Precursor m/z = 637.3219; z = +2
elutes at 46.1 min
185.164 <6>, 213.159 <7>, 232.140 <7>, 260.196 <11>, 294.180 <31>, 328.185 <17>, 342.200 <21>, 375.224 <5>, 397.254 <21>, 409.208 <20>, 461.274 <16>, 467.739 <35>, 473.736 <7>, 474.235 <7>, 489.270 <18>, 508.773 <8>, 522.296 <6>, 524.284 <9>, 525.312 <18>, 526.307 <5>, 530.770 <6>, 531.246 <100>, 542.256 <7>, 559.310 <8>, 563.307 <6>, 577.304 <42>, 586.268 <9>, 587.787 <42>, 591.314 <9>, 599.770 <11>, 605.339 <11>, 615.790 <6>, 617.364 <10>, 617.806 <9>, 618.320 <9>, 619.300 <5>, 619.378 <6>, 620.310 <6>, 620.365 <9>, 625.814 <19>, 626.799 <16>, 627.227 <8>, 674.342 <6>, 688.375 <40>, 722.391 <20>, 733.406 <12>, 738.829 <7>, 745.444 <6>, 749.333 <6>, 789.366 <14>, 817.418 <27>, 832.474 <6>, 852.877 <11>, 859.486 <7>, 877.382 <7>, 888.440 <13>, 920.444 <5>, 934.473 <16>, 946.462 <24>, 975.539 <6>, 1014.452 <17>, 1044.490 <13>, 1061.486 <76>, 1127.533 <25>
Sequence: VLN(deam)Q(deam)EYQHLK 0.99
Mass error: -4.5 ppm | Matched intensity: 48% | Backbone bonds with an ion: 9 of 9 | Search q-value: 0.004 | Observed mass: 1272.629 Da | Stretches of unproven order: none
Peak labels: 531.246 = y8++, 1061.486 = y8+, 587.787 = y9++, 688.375 = y5+, 817.418 = y6+, 1127.533 = b9+, 946.462 = y7+, 397.254 = y3+, 409.208 = y6++, 525.312 = y4+, 328.185 = b3+, 1014.452 = b8+, 260.196 = y2+, 586.268 = b5+, 474.235 = y7++ isotope, 213.159 = b2+, 473.736 = y7++, 749.333 = b6+, 185.164 = a2+

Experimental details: Digestion protease: trypsin. The instrument was LTQ Orbitrap Velos, and the fragmentation method was CID.